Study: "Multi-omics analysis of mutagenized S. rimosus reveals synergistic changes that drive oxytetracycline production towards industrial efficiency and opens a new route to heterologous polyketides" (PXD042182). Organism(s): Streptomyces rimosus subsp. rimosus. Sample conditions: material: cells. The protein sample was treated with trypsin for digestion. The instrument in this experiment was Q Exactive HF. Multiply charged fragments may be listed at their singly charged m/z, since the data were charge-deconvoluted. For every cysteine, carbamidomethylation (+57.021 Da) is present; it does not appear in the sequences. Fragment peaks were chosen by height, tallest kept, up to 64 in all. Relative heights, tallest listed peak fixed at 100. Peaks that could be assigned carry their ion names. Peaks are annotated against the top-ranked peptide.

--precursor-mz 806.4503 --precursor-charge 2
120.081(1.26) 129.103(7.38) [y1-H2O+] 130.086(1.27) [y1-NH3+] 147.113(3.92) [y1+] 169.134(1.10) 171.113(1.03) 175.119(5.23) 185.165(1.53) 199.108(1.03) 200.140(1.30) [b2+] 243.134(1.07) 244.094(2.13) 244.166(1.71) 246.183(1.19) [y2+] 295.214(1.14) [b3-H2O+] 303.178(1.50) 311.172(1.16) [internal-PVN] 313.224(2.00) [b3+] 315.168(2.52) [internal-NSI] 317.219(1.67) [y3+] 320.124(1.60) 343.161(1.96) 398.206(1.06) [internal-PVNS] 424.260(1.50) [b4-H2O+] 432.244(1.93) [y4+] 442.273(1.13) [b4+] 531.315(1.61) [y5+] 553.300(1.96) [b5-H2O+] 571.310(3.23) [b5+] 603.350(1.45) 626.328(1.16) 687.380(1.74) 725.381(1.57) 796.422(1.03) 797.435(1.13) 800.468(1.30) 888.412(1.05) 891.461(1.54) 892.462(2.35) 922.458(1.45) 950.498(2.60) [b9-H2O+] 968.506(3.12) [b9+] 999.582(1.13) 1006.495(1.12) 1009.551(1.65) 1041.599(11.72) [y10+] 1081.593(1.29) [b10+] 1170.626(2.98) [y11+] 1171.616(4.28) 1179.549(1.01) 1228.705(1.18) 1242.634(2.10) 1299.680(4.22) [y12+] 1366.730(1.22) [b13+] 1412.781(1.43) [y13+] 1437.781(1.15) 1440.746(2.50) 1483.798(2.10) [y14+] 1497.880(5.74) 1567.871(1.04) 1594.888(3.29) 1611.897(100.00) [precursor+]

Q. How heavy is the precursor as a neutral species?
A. Multiplying (m/z − 1.00728) by 2 gives a neutral mass of 1610.886 Da.

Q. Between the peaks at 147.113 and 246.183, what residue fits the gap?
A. With a residue mass of 99.068, valine (V) matches the gap of 99.070.

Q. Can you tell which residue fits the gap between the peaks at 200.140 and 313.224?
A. It works out to 113.084, which fits leucine or isoleucine (L/I) (residue mass 113.084).

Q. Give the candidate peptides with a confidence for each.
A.
1. KAIEEPVNSIVDAVK (confidence 0.99)